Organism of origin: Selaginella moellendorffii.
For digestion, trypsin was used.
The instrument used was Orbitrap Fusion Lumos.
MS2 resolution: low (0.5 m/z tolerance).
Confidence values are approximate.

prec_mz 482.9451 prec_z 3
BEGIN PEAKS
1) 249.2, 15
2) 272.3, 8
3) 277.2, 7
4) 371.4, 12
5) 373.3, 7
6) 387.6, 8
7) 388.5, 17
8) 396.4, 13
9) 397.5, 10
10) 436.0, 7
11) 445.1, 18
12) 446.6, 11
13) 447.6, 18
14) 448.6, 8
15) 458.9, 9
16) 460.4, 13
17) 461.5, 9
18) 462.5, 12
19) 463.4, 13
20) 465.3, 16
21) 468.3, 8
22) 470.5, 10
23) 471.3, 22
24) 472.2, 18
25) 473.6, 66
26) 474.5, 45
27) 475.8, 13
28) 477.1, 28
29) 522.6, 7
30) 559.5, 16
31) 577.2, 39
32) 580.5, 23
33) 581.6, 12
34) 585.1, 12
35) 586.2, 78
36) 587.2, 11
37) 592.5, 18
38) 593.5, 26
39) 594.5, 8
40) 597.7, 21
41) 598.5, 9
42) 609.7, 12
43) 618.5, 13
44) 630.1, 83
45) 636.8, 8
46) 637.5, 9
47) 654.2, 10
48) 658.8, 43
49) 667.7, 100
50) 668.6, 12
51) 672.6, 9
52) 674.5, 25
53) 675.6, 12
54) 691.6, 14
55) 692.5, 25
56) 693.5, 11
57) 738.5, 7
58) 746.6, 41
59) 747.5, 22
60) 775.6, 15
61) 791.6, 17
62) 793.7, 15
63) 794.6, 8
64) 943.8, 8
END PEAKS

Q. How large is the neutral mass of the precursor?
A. Subtract 1.00728 from the m/z and multiply the result by 3: 1445.813 Da.

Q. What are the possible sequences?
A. IYKVPATDVEAIK (almost certain, 98%)

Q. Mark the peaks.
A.
- 460.4: y(4)
- 559.5: y(5)
- 674.5: y(6)
- 775.6: y(7)
- 388.5: y(7) 2+
- 586.2: y(11) 2+
- 667.7: y(12) 2+
- 277.2: b(2)
- 672.6: b(6)
- 387.6: b(7) 2+
- 436.0: b(8)-H2O 2+
- 249.2: a(2)
- 477.1: precursor-H2O 3+
- 675.6: y(6) isotope

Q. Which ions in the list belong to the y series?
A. y4, y5, y6, y7, y11 and y12.